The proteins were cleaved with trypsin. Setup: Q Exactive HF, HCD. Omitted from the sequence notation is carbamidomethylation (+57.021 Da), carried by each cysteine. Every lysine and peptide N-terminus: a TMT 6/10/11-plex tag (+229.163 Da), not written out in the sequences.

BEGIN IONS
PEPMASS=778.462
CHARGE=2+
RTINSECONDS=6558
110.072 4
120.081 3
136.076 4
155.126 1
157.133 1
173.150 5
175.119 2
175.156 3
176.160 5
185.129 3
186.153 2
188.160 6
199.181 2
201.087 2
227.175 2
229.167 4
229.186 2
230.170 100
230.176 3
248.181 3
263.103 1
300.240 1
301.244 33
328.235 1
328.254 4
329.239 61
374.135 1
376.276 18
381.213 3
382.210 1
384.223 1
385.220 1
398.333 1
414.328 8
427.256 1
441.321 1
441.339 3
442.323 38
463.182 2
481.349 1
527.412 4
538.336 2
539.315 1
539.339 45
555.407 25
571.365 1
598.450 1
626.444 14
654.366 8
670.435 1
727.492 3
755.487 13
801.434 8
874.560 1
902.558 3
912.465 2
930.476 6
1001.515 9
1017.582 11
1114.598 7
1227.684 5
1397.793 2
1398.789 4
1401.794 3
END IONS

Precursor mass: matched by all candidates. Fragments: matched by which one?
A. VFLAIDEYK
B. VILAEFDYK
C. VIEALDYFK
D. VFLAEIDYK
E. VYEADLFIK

Option B. b and y ions matched to peaks: 5 for A, 15 for B, 8 for C, 8 for D and 3 for E.

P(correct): 99%
Peaks accounted for: 376.276 y1, 539.339 y2, 654.366 y3, 801.434 y4, 930.476 y5, 1001.515 y6, 1114.598 y7, 1227.684 y8, 329.239 b1, 442.323 b2, 555.407 b3, 626.444 b4, 755.487 b5, 902.558 b6, 1017.582 b7, 912.465 y5-18, 301.244 a1, 414.328 a2, 527.412 a3, 598.450 a4, 727.492 a5, 874.560 a6, 157.133 int(LA-28), 185.129 int(LA), 199.181 int(IL-28), 201.087 int(AE), 227.175 int(IL), 263.103 int(FD), 427.256 int(ILAE), 463.182 int(AEFD), 120.081 imm. F, 136.076 imm. Y, 230.170 tag ion